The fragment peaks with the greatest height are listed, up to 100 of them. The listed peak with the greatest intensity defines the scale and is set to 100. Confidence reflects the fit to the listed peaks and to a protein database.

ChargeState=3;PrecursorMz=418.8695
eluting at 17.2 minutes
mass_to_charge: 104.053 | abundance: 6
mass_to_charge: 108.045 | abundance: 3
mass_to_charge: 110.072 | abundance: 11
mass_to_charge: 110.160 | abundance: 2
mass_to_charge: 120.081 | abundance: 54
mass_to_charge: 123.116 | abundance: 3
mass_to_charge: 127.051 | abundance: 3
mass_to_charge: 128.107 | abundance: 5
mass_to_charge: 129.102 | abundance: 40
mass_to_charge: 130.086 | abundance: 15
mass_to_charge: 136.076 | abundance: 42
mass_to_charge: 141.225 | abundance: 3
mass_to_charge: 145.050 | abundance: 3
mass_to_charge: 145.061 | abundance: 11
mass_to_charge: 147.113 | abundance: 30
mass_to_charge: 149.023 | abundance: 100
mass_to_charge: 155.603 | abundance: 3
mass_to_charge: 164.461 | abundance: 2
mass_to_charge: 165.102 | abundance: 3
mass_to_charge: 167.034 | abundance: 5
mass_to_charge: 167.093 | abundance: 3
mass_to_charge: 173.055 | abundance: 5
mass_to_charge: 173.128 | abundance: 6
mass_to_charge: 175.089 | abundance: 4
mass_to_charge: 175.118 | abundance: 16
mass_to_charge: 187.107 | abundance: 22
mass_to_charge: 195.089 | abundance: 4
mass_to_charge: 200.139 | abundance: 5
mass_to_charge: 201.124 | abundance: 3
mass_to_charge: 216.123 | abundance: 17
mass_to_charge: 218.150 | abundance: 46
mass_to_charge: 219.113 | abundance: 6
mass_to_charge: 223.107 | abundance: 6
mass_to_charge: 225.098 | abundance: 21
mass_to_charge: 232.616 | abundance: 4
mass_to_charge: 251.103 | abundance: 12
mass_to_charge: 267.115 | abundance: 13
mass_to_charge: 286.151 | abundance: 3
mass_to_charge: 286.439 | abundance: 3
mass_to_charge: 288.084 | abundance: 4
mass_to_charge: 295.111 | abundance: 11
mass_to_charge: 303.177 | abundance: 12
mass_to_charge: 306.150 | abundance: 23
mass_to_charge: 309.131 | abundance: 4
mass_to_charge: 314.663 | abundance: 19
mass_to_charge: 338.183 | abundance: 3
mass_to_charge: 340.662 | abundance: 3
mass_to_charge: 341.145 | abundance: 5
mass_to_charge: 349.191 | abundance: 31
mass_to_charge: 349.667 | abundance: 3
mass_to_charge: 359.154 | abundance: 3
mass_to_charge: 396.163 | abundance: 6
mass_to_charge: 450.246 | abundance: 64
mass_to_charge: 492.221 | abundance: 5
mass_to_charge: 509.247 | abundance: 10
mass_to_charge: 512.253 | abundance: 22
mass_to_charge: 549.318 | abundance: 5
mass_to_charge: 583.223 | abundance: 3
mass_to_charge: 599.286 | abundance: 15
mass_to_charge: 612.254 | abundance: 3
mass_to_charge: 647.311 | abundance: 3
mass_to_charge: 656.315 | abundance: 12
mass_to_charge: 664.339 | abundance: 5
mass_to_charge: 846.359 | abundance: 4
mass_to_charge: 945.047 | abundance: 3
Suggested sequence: LSHGNFSYMAK
Certainty: near certain, 99%
Calculated monoisotopic mass: 1253.5863 Da
Explained intensity: 45%
Bond coverage: 8 of 10
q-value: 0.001
Protein match: PTS system, glucose-like IIBC component (CD630_30890, Q184S5)
Position in protein: 384-394
Protein's organism: Clostridioides difficile
Observed mass: 1253.587 Da
Order not shown by the fragments: L1-S2, G4-N5
Explained peaks:
| m/z | ion |
|---|---|
| 104.053 | Imm-M |
| 110.072 | Imm-H |
| 120.081 | Imm-F |
| 129.102 | y1-H2O |
| 130.086 | y1-NH3 |
| 136.076 | Imm-Y |
| 147.113 | y1 |
| 173.128 | a2 |
| 200.139 | y2-H2O |
| 201.124 | b2 |
| 218.150 | y2 |
| 309.131 | int(HGN) |
| 338.183 | b3 |
| 349.191 | y3 |
| 396.163 | int(SHGN) |
| 492.221 | b5-NH3 |
| 509.247 | b5 |
| 512.253 | y4 |
| 599.286 | y5 |
| 656.315 | b6 |

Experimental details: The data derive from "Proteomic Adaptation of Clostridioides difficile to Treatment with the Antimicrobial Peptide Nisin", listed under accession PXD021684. Species: Clostridioides difficile 630. Conditions of this sample: strain: 630Δerm; genotype: wild type; material: cells; medium: brain heart infusion; treatment: none (control, before nisin); time: 0 min; extract: membrane fraction; method: Q Exactive, top10 DDA. Proteolysis: trypsin. MS/MS fragmentation: HCD.